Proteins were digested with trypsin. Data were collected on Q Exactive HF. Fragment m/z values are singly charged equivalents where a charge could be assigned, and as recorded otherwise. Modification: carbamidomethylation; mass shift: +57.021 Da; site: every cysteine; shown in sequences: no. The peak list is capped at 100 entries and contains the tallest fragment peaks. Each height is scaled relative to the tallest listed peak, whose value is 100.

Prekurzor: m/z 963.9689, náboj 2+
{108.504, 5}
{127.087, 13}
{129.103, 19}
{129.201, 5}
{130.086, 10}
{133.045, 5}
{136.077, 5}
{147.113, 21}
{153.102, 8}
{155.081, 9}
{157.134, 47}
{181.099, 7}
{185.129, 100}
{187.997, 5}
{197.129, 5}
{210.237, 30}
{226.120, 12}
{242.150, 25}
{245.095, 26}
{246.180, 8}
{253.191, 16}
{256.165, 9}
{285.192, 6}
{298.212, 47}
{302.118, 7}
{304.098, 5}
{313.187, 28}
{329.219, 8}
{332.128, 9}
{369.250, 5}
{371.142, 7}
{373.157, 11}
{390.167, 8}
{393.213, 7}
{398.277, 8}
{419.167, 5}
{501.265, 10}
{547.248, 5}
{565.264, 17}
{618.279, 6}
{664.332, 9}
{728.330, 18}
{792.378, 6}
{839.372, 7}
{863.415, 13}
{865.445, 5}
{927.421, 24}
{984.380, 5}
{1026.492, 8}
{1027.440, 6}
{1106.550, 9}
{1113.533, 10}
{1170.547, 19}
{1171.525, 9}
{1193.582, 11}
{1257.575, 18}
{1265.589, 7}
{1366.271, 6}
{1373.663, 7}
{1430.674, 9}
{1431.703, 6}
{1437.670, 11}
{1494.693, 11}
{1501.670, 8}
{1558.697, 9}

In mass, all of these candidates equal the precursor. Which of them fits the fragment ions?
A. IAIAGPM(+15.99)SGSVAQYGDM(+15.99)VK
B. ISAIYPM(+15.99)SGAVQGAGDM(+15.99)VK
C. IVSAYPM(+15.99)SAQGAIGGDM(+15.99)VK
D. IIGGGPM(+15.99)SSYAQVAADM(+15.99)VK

A; IAIAGPM(+15.99)SGSVAQYGDM(+15.99)VK.

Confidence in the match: 0.99
Assigned peaks:
mz,ion
147.11,y1
246.18,y2
393.21,y3
565.26,y5
728.33,y6
927.42,y8
1026.49,y9
1113.53,y10
1170.55,y11
1257.58,y12
1501.67,y14
1558.70,y15
185.13,b2
298.21,b3
369.25,b4
129.10,y1-H2O
130.09,y1-NH3
329.22,y3-CH4SO
501.27,y5-CH4SO
547.25,y5-H2O
664.33,y6-CH4SO
839.37,y7-NH3
1106.55,y11-CH4SO
1193.58,y12-CH4SO
1437.67,y14-CH4SO
1494.69,y15-CH4SO
157.13,a2
127.09,internal GP-CO
155.08,internal GP
226.12,internal AGP
242.15,internal IAG
245.10,internal PM(+15.99)
256.17,internal AIA
302.12,internal GPM(+15.99)
313.19,internal AIAG
332.13,internal PM(+15.99)S
373.16,internal AGPM(+15.99)
136.08,Imm-Y